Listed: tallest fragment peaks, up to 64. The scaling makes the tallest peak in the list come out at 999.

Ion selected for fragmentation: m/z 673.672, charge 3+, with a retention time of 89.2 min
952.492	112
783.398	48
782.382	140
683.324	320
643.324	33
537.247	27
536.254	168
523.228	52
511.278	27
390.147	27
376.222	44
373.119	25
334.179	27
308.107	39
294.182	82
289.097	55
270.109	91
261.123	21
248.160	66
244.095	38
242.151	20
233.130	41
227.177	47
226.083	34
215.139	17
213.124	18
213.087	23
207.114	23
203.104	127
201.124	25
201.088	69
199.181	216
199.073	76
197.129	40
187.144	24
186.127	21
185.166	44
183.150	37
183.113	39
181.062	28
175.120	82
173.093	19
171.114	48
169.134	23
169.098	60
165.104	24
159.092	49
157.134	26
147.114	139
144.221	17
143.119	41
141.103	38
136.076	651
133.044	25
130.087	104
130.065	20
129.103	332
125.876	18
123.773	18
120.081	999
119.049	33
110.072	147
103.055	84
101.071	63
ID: LIDTAENFYGLVFC(+57.02)QTK, almost certain
Elemental formula: C92H139N21O28S
Theoretical neutral mass: 2017.9819 Da
Matched intensity: 70%
Observed mass: 2017.994 Da
Residues the ladder does not order: D3-E6, N7-Y9, G10-L11
Fragment matches: Imm-Q = 101.071, Imm-F = 120.081, y1-H2O = 129.103, y1-NH3 = 130.087, Imm-C(cam) = 133.044, Imm-Y = 136.076, internal GL-CO = 143.119, y1 = 147.114, internal GL = 171.114, internal TA = 173.093, a2 = 199.181, internal AE = 201.088, internal EN-H2O = 226.083, b2 = 227.177, internal EN = 244.095, y2 = 248.160, internal C(+57.02)Q = 289.097, internal FC(+57.02) = 308.107, internal YGL = 334.179, y3 = 376.222, internal C(+57.02)QT = 390.147, y4 = 536.254, b6 = 643.324, y5 = 683.324, y6 = 782.382, y8 = 952.492

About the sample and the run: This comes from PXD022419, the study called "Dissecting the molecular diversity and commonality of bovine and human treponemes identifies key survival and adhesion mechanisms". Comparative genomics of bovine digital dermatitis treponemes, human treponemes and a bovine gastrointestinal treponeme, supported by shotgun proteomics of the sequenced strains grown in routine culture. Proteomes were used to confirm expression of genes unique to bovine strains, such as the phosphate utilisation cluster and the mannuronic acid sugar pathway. The proteins were cleaved with trypsin. Acquisition instrument: Q Exactive.